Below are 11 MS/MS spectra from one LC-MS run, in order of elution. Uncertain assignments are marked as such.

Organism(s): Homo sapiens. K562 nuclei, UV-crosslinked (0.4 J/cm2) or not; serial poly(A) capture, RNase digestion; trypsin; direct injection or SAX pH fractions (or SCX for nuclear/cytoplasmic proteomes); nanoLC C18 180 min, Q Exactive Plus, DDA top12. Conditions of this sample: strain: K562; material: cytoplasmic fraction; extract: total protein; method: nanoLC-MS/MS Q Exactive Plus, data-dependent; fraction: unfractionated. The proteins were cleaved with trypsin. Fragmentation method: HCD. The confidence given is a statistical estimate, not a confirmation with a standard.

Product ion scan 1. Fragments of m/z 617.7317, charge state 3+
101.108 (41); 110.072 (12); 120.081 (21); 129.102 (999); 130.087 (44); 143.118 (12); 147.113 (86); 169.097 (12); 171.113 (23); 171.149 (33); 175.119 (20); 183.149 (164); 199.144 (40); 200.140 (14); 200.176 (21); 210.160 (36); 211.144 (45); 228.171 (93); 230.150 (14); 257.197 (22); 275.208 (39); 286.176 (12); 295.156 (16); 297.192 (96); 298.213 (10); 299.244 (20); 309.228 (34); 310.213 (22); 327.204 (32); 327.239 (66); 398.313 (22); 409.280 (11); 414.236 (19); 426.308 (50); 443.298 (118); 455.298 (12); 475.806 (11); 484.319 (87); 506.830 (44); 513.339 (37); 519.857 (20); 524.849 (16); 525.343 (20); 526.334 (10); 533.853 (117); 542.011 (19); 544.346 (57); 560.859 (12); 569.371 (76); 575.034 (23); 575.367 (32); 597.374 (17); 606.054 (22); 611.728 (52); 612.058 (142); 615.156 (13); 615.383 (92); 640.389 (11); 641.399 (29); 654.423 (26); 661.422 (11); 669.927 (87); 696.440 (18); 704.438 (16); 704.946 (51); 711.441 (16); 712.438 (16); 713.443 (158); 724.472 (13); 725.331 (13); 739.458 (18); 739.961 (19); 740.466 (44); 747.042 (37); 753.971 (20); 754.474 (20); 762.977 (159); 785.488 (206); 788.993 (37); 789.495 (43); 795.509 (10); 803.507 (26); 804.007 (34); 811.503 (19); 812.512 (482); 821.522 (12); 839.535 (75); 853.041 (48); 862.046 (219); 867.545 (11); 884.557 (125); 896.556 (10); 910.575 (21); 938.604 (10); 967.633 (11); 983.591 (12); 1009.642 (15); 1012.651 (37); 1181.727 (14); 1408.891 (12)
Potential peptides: {"KVVVSPTKKVAVATPAKK": 0.99}
PTMs: none
Theoretical neutral mass: 1850.1717 Da
Measured neutral mass: 1850.173 Da
Peak labels:
* 147.11 = y1+
* 275.21 = y2+
* 443.30 = y4+
* 544.35 = y5+
* 615.38 = y6+
* 785.49 = y8+
* 884.56 = y9+
* 1012.65 = y10+
* 506.83 = y10++
* 669.93 = y13++
* 713.44 = y14++
* 762.98 = y15++
* 812.51 = y16++
* 542.01 = y16+++
* 862.05 = y17++
* 575.03 = y17+++
* 228.17 = b2+
* 327.24 = b3+
* 426.31 = b4+
* 513.34 = b5+
* 711.44 = b7+
* 839.54 = b8+
* 967.63 = b9+
* 484.32 = b9++
* 533.85 = b10++
* 569.37 = b11++
* 654.42 = b13++
* 1408.89 = b14+
* 704.95 = b14++
* 788.99 = b16++
* 853.04 = b17++
* 129.10 = y1-H2O+
* 130.09 = y1-NH3+
* 257.20 = y2-H2O+
* 526.33 = y5-H2O+
* 597.37 = y6-H2O+
* 696.44 = y7-H2O+
* 704.44 = y14-H2O++
* 753.97 = y15-H2O++
* 803.51 = y16-H2O++
* 210.16 = b2-H2O+
* 211.14 = b2-NH3+
* 309.23 = b3-H2O+
* 310.21 = b3-NH3+
* 409.28 = b4-NH3+
* 821.52 = b8-H2O+
* 475.81 = b9-NH3++
* 524.85 = b10-H2O++
* 525.34 = b10-NH3++
* 560.86 = b11-NH3++
* 101.11 = a1+
* 200.18 = a2+
* 299.24 = a3+
* 398.31 = a4+
* 611.73 = prec-H2O+++
* 612.06 = prec-NH3+++
* 143.12 = int(VA-CO)
* 169.10 = int(PA)
* 171.11 = int(VA)
* 171.15 = int(VV-CO)
* 199.14 = int(VV)
* 200.14 = int(AK)
* 230.15 = int(TK)
* 286.18 = int(VVS)
* 297.19 = int(PAK)
* 298.21 = int(VVV)
* 327.20 = int(PTK)
* 414.24 = int(SPTK)
* 455.30 = int(PTKK)
* 575.37 = y17+++ isotope
* 754.47 = y15-H2O++ isotope
* 789.50 = b16++ isotope
* 804.01 = y16-H2O++ isotope

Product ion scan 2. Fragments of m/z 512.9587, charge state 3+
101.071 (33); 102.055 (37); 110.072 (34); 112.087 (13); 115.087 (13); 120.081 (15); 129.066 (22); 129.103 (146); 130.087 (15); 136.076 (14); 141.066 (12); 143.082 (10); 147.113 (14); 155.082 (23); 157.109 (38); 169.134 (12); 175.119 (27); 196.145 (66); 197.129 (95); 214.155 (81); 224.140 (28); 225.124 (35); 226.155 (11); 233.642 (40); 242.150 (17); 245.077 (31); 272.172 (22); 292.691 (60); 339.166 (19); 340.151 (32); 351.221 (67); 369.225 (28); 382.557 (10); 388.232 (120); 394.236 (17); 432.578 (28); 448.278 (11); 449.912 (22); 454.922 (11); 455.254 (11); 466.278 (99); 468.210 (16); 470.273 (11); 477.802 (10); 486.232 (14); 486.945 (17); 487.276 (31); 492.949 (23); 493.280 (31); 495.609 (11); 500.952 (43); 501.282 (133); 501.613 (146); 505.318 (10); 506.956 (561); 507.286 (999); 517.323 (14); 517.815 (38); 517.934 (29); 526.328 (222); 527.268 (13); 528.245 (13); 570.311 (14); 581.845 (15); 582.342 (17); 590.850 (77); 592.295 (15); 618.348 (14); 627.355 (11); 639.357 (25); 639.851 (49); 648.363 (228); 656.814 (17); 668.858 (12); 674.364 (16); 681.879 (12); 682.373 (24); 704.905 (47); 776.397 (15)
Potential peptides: {"QLDEPKLERRPR": 0.99}
PTMs: none
Theoretical neutral mass: 1535.8532 Da
Measured neutral mass: 1535.854 Da
Peak labels:
* 175.12 = y1+
* 272.17 = y2+
* 292.69 = y4++
* 477.80 = y7++
* 526.33 = y8++
* 590.85 = y9++
* 394.24 = y9+++
* 648.36 = y10++
* 432.58 = y10+++
* 704.91 = y11++
* 470.27 = y11+++
* 242.15 = b2+
* 681.88 = b11++
* 157.11 = y1-H2O+
* 517.32 = y8-H2O++
* 517.82 = y8-NH3++
* 581.85 = y9-H2O++
* 582.34 = y9-NH3++
* 639.36 = y10-H2O++
* 639.85 = y10-NH3++
* 224.14 = b2-H2O+
* 225.12 = b2-NH3+
* 339.17 = b3-H2O+
* 340.15 = b3-NH3+
* 468.21 = b4-H2O+
* 101.07 = a1+
* 214.16 = a2+
* 506.96 = prec-H2O+++
* 507.29 = prec-NH3+++
* 226.16 = int(PK)
* 245.08 = int(DE)
* 102.06 = immonium E
* 112.09 = immonium R-NH3

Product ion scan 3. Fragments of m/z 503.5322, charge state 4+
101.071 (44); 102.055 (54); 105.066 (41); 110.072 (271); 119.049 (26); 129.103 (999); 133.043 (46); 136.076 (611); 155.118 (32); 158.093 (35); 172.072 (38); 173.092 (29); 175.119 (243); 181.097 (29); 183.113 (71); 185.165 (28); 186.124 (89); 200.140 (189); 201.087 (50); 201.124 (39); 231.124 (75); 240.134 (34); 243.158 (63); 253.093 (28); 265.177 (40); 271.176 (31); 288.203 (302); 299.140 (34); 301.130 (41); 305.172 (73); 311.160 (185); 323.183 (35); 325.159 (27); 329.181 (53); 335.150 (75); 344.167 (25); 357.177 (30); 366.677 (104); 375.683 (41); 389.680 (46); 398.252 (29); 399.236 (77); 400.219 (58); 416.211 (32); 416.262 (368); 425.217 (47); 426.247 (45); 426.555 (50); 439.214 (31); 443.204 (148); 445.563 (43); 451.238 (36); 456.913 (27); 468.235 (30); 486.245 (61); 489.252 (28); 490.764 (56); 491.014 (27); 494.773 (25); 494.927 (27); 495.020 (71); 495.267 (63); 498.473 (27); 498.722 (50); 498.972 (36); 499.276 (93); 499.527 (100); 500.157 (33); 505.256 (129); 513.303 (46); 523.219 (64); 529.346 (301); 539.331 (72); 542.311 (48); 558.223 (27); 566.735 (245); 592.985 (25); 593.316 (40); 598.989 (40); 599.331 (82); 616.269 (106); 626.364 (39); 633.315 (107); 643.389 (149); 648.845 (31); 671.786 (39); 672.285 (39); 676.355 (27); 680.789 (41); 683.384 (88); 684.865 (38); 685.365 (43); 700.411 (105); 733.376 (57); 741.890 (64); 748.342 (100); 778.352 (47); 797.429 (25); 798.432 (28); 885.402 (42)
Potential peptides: {"AKEALGKAKDANNGNLQLR": 0.98}
PTMs: none
Theoretical neutral mass: 2010.0970 Da
Measured neutral mass: 2010.100 Da
Peak labels:
* 175.12 = y1+
* 288.20 = y2+
* 416.26 = y3+
* 529.35 = y4+
* 265.18 = y4++
* 643.39 = y5+
* 700.41 = y6+
* 200.14 = b2+
* 329.18 = b3+
* 400.22 = b4+
* 513.30 = b5+
* 542.31 = b11++
* 599.33 = b12++
* 684.87 = b14++
* 456.91 = b14+++
* 741.89 = b15++
* 494.93 = b15+++
* 798.43 = b16++
* 158.09 = y1-NH3+
* 271.18 = y2-NH3+
* 398.25 = y3-H2O+
* 399.24 = y3-NH3+
* 626.36 = y5-NH3+
* 683.38 = y6-NH3+
* 797.43 = y7-NH3+
* 183.11 = b2-NH3+
* 676.36 = b14-NH3++
* 733.38 = b15-NH3++
* 499.28 = prec-NH3++++
* 101.07 = immonium Q
* 102.06 = immonium E
* 499.53 = prec-NH3++++ isotope
* 685.37 = b14++ isotope

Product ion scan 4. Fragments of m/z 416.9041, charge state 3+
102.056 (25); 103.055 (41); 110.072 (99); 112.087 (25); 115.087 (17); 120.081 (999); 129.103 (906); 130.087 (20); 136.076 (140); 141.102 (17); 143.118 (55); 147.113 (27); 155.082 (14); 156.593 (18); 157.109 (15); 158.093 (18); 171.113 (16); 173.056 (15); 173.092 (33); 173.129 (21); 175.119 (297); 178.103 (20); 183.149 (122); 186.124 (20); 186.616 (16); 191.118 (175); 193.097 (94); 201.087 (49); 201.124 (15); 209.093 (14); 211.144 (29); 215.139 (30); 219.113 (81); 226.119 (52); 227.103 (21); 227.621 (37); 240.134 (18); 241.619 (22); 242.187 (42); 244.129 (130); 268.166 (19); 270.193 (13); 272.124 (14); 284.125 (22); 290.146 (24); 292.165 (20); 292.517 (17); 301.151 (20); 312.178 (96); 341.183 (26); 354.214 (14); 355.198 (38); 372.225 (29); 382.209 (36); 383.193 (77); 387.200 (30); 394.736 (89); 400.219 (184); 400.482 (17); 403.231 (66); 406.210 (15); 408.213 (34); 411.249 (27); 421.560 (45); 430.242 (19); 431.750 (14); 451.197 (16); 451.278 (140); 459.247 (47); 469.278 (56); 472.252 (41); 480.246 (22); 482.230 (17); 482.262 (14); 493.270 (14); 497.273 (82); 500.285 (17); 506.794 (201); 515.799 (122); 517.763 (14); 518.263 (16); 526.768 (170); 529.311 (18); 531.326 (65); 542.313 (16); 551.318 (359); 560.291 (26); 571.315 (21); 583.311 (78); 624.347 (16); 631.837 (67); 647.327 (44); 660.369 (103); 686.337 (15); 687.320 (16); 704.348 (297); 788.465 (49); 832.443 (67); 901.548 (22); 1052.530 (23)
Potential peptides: {"FAELKEKIDR": 0.99}
PTMs: none
Theoretical neutral mass: 1247.6874 Da
Measured neutral mass: 1247.690 Da
Peak labels:
* 175.12 = y1+
* 290.15 = y2+
* 403.23 = y3+
* 531.33 = y4+
* 660.37 = y5+
* 788.47 = y6+
* 394.74 = y6++
* 901.55 = y7+
* 451.28 = y7++
* 515.80 = y8++
* 551.32 = y9++
* 219.11 = b2+
* 157.11 = y1-H2O+
* 158.09 = y1-NH3+
* 506.79 = y8-H2O++
* 542.31 = y9-H2O++
* 191.12 = a2+
* 173.09 = int(AE-CO)
* 201.09 = int(AE)
* 242.19 = int(LK)
* 102.06 = immonium E
* 112.09 = immonium R-NH3
* 120.08 = immonium F

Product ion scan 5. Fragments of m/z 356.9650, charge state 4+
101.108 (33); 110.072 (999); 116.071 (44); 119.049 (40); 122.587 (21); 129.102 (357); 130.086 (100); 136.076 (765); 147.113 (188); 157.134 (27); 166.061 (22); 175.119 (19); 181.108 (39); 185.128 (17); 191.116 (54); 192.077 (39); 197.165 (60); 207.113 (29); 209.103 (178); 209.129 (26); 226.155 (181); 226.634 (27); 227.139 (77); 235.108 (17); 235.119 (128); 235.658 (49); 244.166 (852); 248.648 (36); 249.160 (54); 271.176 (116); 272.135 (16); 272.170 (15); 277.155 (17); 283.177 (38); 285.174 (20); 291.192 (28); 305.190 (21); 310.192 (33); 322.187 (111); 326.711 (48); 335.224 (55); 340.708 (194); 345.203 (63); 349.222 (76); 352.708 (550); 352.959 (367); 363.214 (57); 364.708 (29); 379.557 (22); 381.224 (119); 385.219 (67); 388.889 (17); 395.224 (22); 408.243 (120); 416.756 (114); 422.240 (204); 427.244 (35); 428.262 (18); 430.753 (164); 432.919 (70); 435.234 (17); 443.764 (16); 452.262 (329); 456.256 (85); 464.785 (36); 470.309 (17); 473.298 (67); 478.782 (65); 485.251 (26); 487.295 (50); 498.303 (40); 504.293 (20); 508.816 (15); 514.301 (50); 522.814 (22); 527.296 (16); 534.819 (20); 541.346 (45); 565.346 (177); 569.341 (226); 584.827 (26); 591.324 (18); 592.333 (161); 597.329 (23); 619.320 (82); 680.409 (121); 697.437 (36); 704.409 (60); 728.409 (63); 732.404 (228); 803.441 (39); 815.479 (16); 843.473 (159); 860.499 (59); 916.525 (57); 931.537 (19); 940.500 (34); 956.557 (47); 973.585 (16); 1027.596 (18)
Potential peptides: {"KLDRLAYIAHPK": 0.99}
PTMs: none
Theoretical neutral mass: 1423.8300 Da
Measured neutral mass: 1423.831 Da
Peak labels:
* 147.11 = y1+
* 244.17 = y2+
* 122.59 = y2++
* 381.22 = y3+
* 191.12 = y3++
* 452.26 = y4+
* 226.63 = y4++
* 565.35 = y5+
* 283.18 = y5++
* 728.41 = y6+
* 364.71 = y6++
* 534.82 = y9++
* 592.33 = y10++
* 395.22 = y10+++
* 432.92 = y11+++
* 697.44 = b6+
* 349.22 = b6++
* 860.50 = b7+
* 430.75 = b7++
* 973.59 = b8+
* 487.30 = b8++
* 522.81 = b9++
* 129.10 = y1-H2O+
* 130.09 = y1-NH3+
* 226.16 = y2-H2O+
* 227.14 = y2-NH3+
* 363.21 = y3-H2O+
* 435.23 = y4-NH3+
* 248.65 = b4-NH3++
* 305.19 = b5-NH3++
* 680.41 = b6-NH3+
* 340.71 = b6-NH3++
* 843.47 = b7-NH3+
* 422.24 = b7-NH3++
* 956.56 = b8-NH3+
* 478.78 = b8-NH3++
* 1027.60 = b9-NH3+
* 514.30 = b9-NH3++
* 101.11 = a1+
* 352.71 = prec-NH3++++
* 157.13 = int(LA-CO)
* 181.11 = int(AH-CO)
* 185.13 = int(LA)
* 207.11 = int(AY-CO)
* 209.10 = int(AH)
* 235.11 = int(AY)
* 235.12 = int(HP)
* 249.16 = int(YI-CO)
* 272.14 = int(DR)
* 277.16 = int(YI)
* 322.19 = int(IAH)
* 385.22 = int(LDR)
* 456.26 = int(DRLA)
* 485.25 = int(YIAH)
* 498.30 = int(LDRL)
* 504.29 = int(RLAY)
* 110.07 = immonium H
* 136.08 = immonium Y
* 352.96 = prec-NH3++++ isotope

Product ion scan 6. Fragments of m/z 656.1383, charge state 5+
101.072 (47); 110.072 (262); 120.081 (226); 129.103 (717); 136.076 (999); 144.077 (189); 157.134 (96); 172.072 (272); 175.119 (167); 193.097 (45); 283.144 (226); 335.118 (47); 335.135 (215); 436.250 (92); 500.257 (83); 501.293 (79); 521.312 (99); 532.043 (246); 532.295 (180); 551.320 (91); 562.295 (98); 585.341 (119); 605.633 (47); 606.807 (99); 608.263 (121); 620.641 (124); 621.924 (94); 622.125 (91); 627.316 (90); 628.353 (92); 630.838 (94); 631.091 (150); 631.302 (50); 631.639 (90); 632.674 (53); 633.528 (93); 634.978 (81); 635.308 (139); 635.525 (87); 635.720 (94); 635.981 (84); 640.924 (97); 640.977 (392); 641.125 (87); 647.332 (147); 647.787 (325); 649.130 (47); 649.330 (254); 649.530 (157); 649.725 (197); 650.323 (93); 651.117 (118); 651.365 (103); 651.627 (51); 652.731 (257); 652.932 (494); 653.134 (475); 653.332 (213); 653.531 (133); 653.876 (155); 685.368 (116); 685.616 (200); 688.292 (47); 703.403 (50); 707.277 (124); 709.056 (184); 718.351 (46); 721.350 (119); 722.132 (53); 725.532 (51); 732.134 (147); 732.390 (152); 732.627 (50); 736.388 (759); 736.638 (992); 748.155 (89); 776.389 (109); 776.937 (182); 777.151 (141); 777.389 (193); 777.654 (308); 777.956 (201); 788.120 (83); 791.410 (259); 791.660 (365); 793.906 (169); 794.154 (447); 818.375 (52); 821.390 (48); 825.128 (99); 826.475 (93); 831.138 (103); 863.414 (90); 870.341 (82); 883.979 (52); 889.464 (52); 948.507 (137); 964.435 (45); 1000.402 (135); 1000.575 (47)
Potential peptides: {"NGYGFINRNDTKEDVFVHQTAIKKNNPR isolated at M+1": 0.35, "NGYGFINRN(deam)DTKEDVFVHQTAIKKNNPR": 0.25, "NGYGFIN(deam)RNDTKEDVFVHQTAIKKNNPR": 0.25}
Measured neutral mass: 3275.655 Da (M+1 peak)
Peak labels, assuming the first:
* 175.12 = y1+
* 500.26 = y4+
* 628.35 = y5+
* 521.31 = y9++
* 585.34 = y10++
* 653.88 = y11++
* 436.25 = y11+++
* 703.40 = y12++
* 776.94 = y13++
* 826.48 = y14++
* 551.32 = y14+++
* 883.98 = y15++
* 948.51 = y16++
* 632.67 = y16+++
* 709.06 = y18+++
* 172.07 = b2+
* 335.14 = b3+
* 144.08 = a2+
* 101.07 = immonium Q
* 110.07 = immonium H
* 120.08 = immonium F
* 136.08 = immonium Y

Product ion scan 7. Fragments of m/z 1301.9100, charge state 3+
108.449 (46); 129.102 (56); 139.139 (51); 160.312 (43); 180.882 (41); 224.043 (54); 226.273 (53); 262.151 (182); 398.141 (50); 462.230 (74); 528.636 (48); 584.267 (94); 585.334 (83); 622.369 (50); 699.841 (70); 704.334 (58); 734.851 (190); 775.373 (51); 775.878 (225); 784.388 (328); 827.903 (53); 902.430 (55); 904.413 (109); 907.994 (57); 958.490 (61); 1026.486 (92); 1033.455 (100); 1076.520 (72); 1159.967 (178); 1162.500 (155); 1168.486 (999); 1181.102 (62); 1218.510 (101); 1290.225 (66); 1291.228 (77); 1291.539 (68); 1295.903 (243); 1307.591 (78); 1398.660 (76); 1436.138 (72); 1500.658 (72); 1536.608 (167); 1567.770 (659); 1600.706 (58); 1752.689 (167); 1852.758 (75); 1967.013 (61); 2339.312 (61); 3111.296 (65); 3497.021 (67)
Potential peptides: {"KAKQEPEVNGGSGDAVPSGN(deam)EVSENMEEEAENQAESR": 0.60, "KAKQEPEVNGGSGDAVPSGNEVSENMEEEAENQAESR isolated at M+1": 0.20, "KAKQEPEVNGGSGDAVPSGNEVSEN(deam)MEEEAENQAESR": 0.05}
Measured neutral mass: 3902.708 Da
Peak labels, assuming the first:
* 262.15 = y2+
* 462.23 = y4+
* 704.33 = y6+
* 904.41 = y8+
* 1033.46 = y9+
* 1162.50 = y10+
* 1291.54 = y11+
* 1536.61 = y13+
* 1752.69 = y15+
* 1218.51 = y22++
* 585.33 = b5+
* 734.85 = b15++
* 1567.77 = b16+
* 784.39 = b16++
* 1076.52 = b22++
* 1436.14 = b28++
* 1500.66 = b29++
* 1600.71 = b31++
* 1159.97 = y21-H2O++
* 775.37 = b16-H2O++
* 775.88 = b16-NH3++
* 1295.90 = prec-H2O+++

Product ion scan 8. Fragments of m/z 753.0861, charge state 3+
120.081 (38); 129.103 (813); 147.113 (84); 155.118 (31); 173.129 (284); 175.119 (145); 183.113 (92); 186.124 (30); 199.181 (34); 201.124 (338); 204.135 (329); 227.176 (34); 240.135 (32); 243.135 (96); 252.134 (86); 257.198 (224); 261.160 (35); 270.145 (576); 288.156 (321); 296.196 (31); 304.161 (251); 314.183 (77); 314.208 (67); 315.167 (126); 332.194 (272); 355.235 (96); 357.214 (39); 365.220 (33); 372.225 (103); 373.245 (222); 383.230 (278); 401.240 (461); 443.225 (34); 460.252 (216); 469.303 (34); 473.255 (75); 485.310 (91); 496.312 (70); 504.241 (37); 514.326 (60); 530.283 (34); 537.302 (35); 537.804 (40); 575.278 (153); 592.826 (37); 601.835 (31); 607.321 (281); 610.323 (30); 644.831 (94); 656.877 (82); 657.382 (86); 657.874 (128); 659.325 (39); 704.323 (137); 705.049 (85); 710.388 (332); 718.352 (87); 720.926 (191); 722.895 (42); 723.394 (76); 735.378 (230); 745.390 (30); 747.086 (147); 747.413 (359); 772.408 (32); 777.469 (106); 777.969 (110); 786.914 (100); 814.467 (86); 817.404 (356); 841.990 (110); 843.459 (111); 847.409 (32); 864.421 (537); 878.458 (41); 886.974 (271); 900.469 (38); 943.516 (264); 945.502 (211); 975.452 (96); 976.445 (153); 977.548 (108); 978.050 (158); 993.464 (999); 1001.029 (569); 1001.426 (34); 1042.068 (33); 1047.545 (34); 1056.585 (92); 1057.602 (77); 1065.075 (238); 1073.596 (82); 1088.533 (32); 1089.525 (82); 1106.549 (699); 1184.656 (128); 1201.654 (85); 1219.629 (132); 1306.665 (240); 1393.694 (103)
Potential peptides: {"KKDLSLEEIQKKLEAAEER": 0.99}
PTMs: none
Theoretical neutral mass: 2256.2325 Da
Measured neutral mass: 2256.236 Da
Peak labels:
* 175.12 = y1+
* 304.16 = y2+
* 504.24 = y4+
* 575.28 = y5+
* 704.32 = y6+
* 817.40 = y7+
* 945.50 = y8+
* 473.26 = y8++
* 1073.60 = y9+
* 537.30 = y9++
* 1201.65 = y10+
* 657.87 = y11++
* 786.91 = y13++
* 843.46 = y14++
* 886.97 = y15++
* 1001.03 = y17++
* 1065.08 = y18++
* 710.39 = y18+++
* 257.20 = b2+
* 129.10 = b2++
* 372.23 = b3+
* 485.31 = b4+
* 814.47 = b7+
* 943.52 = b8+
* 1184.66 = b10+
* 592.83 = b10++
* 656.88 = b11++
* 720.93 = b12++
* 777.47 = b13++
* 841.99 = b14++
* 977.55 = b17++
* 1042.07 = b18++
* 878.46 = y15-NH3++
* 747.09 = prec-H2O+++
* 747.41 = prec-NH3+++
* 296.20 = int(LSL-H2O)
* 314.21 = int(LSL)
* 357.21 = int(KDL)
* 537.80 = y9++ isotope
* 657.38 = b11++ isotope
* 777.97 = b13++ isotope
* 978.05 = b17++ isotope

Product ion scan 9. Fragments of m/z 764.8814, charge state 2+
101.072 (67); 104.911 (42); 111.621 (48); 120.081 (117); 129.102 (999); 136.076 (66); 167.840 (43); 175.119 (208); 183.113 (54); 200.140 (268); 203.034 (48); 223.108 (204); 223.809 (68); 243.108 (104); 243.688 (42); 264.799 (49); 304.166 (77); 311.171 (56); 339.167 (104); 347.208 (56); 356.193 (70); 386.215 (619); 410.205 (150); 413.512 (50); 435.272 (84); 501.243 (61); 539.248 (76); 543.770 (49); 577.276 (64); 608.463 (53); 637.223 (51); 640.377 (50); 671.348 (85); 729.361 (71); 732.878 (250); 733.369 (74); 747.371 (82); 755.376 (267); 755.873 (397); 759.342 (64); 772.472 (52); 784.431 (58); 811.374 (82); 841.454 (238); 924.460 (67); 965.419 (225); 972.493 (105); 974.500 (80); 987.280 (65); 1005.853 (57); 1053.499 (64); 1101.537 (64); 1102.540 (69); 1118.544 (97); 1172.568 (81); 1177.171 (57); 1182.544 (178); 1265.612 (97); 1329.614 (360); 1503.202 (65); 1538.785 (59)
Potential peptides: {"QNLAEMGLAVDPNR isolated at M+1": 0.90}
PTMs: none
Theoretical neutral mass: 1526.7511 Da
Measured neutral mass: 1527.748 Da (M+1 peak)
Peak labels:
* 175.12 = y1+
* 386.22 = y3+
* 501.24 = y4+
* 671.35 = y6+
* 784.43 = y7+
* 841.45 = y8+
* 972.49 = y9+
* 1101.54 = y10+
* 1172.57 = y11+
* 243.11 = b2+
* 356.19 = b3+
* 339.17 = b3-NH3+
* 410.21 = b4-NH3+
* 539.25 = b5-NH3+
* 101.07 = a1+
* 755.38 = prec-H2O++
* 755.87 = prec-NH3++
* 1102.54 = y10+ isotope

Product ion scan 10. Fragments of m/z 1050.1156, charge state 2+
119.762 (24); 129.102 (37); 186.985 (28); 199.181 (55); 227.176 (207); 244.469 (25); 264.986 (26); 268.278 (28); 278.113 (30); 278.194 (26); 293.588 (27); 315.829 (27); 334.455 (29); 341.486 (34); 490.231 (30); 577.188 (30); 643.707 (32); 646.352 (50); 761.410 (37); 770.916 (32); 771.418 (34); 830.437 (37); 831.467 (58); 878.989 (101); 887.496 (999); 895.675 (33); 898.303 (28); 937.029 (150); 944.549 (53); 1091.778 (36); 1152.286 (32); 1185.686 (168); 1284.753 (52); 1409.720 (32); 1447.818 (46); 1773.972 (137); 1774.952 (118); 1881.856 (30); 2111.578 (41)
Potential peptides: {"LLVPTQYVGAIIGKEGATIR": 0.90}
PTMs: none
Theoretical neutral mass: 2098.2150 Da
Measured neutral mass: 2098.217 Da
Peak labels:
* 646.35 = y6+
* 831.47 = y8+
* 944.55 = y9+
* 1185.69 = y12+
* 1284.75 = y13+
* 1447.82 = y14+
* 1773.97 = y17+
* 887.50 = y17++
* 937.03 = y18++
* 227.18 = b2+
* 878.99 = y17-NH3++
* 199.18 = a2+
* 490.23 = int(PTQY)

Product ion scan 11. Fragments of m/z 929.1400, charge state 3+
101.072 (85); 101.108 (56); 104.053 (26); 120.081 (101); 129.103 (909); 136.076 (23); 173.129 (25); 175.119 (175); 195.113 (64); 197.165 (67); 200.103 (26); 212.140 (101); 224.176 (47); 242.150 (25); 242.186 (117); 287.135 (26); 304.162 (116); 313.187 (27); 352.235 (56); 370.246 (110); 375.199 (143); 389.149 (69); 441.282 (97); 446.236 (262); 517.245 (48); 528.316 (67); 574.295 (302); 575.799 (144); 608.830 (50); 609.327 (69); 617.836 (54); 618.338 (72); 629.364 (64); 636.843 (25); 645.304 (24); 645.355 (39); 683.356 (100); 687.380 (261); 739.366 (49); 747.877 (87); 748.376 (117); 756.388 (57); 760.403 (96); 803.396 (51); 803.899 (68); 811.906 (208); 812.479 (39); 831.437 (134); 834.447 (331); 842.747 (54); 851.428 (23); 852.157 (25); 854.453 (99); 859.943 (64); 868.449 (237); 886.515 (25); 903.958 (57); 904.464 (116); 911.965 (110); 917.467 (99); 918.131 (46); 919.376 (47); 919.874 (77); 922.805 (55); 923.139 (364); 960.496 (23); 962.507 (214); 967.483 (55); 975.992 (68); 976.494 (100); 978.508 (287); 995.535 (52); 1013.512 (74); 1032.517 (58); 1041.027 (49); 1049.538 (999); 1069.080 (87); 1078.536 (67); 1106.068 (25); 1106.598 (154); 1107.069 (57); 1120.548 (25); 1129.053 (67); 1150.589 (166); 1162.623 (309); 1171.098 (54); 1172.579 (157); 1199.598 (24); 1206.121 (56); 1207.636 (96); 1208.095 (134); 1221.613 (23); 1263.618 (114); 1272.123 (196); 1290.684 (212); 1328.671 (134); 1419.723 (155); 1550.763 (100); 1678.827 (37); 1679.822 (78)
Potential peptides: {"KIQASTMAFKQMEQISQFLQAAER isolated at M+1": 0.90}
PTMs: none
Theoretical neutral mass: 2783.4099 Da
Measured neutral mass: 2784.398 Da (M+1 peak)
Peak labels:
* 175.12 = y1+
* 304.16 = y2+
* 375.20 = y3+
* 446.24 = y4+
* 574.30 = y5+
* 687.38 = y6+
* 834.45 = y7+
* 962.51 = y8+
* 1049.54 = y9+
* 1162.62 = y10+
* 1290.68 = y11+
* 1419.72 = y12+
* 1550.76 = y13+
* 1678.83 = y14+
* 903.96 = y15++
* 1078.54 = y18++
* 1129.05 = y19++
* 1172.58 = y20++
* 1208.10 = y21++
* 1272.12 = y22++
* 1328.67 = y23++
* 242.19 = b2+
* 370.25 = b3+
* 441.28 = b4+
* 528.32 = b5+
* 629.36 = b6+
* 760.40 = b7+
* 831.44 = b8+
* 978.51 = b9+
* 1106.60 = b10+
* 617.84 = b11++
* 683.36 = b12++
* 747.88 = b13++
* 811.91 = b14++
* 868.45 = b15++
* 911.97 = b16++
* 975.99 = b17++
* 1106.07 = b19++
* 287.14 = y2-NH3+
* 1032.52 = y9-NH3+
* 636.84 = y11-H2O++
* 1120.55 = y19-NH3++
* 1263.62 = y22-NH3++
* 224.18 = b2-H2O+
* 352.24 = b3-H2O+
* 212.14 = b4-H2O++
* 960.50 = b9-H2O+
* 608.83 = b11-H2O++
* 609.33 = b11-NH3++
* 739.37 = b13-NH3++
* 803.40 = b14-NH3++
* 967.48 = b17-NH3++
* 101.11 = a1+
* 922.81 = prec-H2O+++
* 923.14 = prec-NH3+++
* 200.10 = int(QA)
* 242.15 = int(IQ)
* 313.19 = int(IQA)
* 389.15 = int(QME)
* 517.25 = int(KQME)
* 101.07 = immonium Q
* 104.05 = immonium M
* 120.08 = immonium F
* 618.34 = b11++ isotope
* 748.38 = b13++ isotope
* 803.90 = b14-NH3++ isotope
* 904.46 = y15++ isotope
* 976.49 = b17++ isotope
* 1679.82 = y14+ isotope